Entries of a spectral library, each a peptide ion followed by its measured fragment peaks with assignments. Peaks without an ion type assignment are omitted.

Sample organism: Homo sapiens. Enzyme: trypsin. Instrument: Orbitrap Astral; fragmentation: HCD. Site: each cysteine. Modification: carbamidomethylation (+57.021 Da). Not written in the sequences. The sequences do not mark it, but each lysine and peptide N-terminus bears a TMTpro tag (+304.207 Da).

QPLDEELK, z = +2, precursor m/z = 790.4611
picco 305.213: 260 [intact tag]
picco 405.279: 258 [a1]
picco 433.272: 999 [b1]
picco 451.322: 477 [y1]
picco 564.405: 177 [y2]
picco 574.327: 61 [y7^2]
picco 584.255: 74 [PLDEE internal]
picco 615.420: 76 [a3]
picco 643.408: 151 [b3]
picco 693.444: 66 [y3]
picco 697.343: 111 [PLDEEL internal]
picco 758.439: 92 [b4]
picco 822.488: 139 [y4]
picco 937.515: 150 [y5]
picco 1129.605: 135 [b7]
picco 1147.655: 482 [y7]
ID confidence: 0.99

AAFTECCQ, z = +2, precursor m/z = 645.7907
picco 120.081: 156 [immonium F]
picco 147.076: 829 [y1]
picco 231.099: 143 [TE internal]
picco 289.095: 412 [y2-H2O]
picco 290.079: 272 [y2-NH3]
picco 293.073: 93 [CC-CO internal]
picco 305.214: 139 [intact tag]
picco 307.107: 650 [y2]
picco 321.068: 225 [CC internal]
picco 348.256: 147 [a1]
picco 376.251: 615 [b1]
picco 419.293: 84 [a2]
picco 447.288: 999 [b2]
picco 449.124: 46 [y3-H2O]
picco 467.137: 165 [y3]
picco 566.361: 217 [a3]
picco 594.357: 877 [b3]
picco 667.410: 61 [a4]
picco 677.393: 379 [b4-H2O]
picco 695.405: 508 [b4]
picco 796.452: 164 [a5]
picco 806.437: 109 [b5-H2O]
picco 824.448: 711 [b5]
picco 956.483: 165 [a6]
picco 984.473: 204 [b6]
picco 1116.507: 39 [a7]
picco 1144.511: 97 [b7]
ID confidence: 0.99

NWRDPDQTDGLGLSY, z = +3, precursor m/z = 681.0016
picco 136.076: 219 [immonium Y]
picco 182.082: 422 [y1]
picco 183.112: 69 [LS-H2O internal]
picco 201.124: 97 [LS internal]
picco 251.102: 91 [y2-H2O]
picco 269.113: 527 [y2]
picco 381.220: 63 [b3^2]
picco 544.773: 388 [b6^2]
picco 605.336: 63 [b2]
picco 608.808: 193 [b7^2]
picco 707.844: 73 [b9-H2O^2]
picco 716.841: 269 [b9^2]
picco 736.347: 249 [b10-H2O^2]
picco 745.353: 999 [b10^2]
picco 792.888: 144 [b11-H2O^2]
picco 801.891: 306 [b11^2]
picco 830.403: 844 [b12^2]
picco 876.459: 139 [b4]
picco 886.942: 200 [b13^2]
picco 1088.555: 76 [b6]
ID confidence: 0.99

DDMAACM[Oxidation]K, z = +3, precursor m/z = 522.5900
picco 232.075: 105 [AC internal]
picco 305.214: 265 [intact tag]
picco 347.699: 81 [y3-CH4SO^2]
picco 379.695: 203 [y3^2]
picco 420.240: 71 [b1]
picco 451.319: 999 [y1]
picco 534.356: 358 [y2-CH4SO]
picco 535.268: 947 [b2]
picco 598.354: 334 [y2]
picco 638.314: 155 [a3]
picco 666.309: 897 [b3]
picco 694.389: 177 [y3-CH4SO]
picco 709.350: 151 [a4]
picco 737.346: 901 [b4]
picco 758.388: 84 [y3]
picco 765.422: 69 [y4-CH4SO]
picco 780.387: 116 [a5]
picco 808.382: 466 [b5]
ID confidence: 0.99